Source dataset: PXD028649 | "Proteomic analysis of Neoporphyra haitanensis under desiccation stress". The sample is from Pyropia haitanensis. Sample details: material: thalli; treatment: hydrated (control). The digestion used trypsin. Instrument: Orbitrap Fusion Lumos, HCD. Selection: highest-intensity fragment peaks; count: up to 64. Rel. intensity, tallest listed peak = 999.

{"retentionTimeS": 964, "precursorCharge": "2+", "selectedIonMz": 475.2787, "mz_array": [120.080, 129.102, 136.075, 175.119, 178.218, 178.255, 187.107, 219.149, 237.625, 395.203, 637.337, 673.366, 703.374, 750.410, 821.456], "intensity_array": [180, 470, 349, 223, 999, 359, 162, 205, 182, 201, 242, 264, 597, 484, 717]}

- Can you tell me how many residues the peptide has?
  Residues: 8.

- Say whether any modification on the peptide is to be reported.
  No reportable modification.

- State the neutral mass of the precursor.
  That works out to 948.543 Da: (m/z − 1.00728) × 2.

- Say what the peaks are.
  * 175.119 = y1 +R
* 395.203 = y3 +GY
* 637.337 = y5 +EL
* 750.410 = y6 +L
* 821.456 = y7 +A
* 136.075 = imm Y

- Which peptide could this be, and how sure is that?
  1. KALELGYR, probability 99%